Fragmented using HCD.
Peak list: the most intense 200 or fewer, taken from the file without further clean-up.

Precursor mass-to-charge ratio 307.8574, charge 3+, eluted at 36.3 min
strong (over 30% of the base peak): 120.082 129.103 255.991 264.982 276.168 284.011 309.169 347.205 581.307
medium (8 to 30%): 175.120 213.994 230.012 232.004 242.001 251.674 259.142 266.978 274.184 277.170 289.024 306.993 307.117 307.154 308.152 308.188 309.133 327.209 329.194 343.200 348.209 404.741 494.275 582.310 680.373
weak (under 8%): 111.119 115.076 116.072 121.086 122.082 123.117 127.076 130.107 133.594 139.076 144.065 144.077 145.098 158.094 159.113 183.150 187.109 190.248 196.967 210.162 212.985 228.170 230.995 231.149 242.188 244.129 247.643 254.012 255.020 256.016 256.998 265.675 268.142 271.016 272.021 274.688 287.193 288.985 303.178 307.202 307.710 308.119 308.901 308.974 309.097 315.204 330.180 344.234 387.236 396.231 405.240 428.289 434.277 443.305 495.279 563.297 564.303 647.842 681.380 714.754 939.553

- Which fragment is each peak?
  m/z 175.120: y1
m/z 276.168: y2
m/z 347.205: y3
m/z 494.275: y4
m/z 247.643: y4^2
m/z 581.307: y5
m/z 680.373: y6
m/z 404.741: y7^2
m/z 242.188: b2
m/z 428.289: b4
m/z 158.094: y1-NH3
m/z 259.142: y2-NH3
m/z 329.194: y3-H2O
m/z 330.180: y3-NH3
m/z 563.297: y5-H2O
m/z 396.231: y7-NH3^2
m/z 159.113: int. VS-CO
m/z 187.109: int. VS
m/z 228.170: int. KV
m/z 315.204: int. KVS
m/z 120.082: imm(F)
m/z 121.086: imm(F) iso1
m/z 277.170: y2 iso1
m/z 348.209: y3 iso1
m/z 405.240: y7^2 iso1
m/z 495.279: y4 iso1
m/z 564.303: y5-H2O iso1
m/z 582.310: y5 iso1
m/z 681.380: y6 iso1

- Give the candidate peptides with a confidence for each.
  1. IKVSFATR [99%]

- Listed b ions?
  b2 and b4.

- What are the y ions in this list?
  y1, y2, y3, y4, y5, y6 and y7.